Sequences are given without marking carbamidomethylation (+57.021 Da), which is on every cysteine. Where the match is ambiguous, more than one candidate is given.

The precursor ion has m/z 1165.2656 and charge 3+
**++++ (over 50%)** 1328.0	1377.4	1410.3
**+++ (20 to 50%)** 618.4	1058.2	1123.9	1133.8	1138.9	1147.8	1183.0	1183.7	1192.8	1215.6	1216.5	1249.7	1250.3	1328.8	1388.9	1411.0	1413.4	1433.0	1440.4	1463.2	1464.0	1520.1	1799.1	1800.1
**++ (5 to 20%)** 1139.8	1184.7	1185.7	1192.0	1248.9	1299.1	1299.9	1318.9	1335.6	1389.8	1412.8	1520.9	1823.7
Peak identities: 618.4 = y5 | 1123.9 = y22 2+ | 1192.0 = y23 2+ | 1249.7 = y24 2+ | 1299.1 = y25 2+ | 1328.0 = y26 2+ | 1377.4 = y27 2+ | 1412.8 = y28 2+ | 1463.2 = y29 2+ | 1520.1 = y30 2+ | 1248.9 = b12
Top candidate: TQLLLTAVGVDHPGFVAAMSTTVAEHGGN(deam)WLGSR (confidence 75%)
Neutral mass: 3492.775 Da

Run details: This one is from Cutibacterium granulosum DSM 20700. The proteins underwent trypsin digestion. How were the spectra acquired? On Orbitrap Fusion Lumos, using CID. Fragment m/z values are accurate only to about 0.5.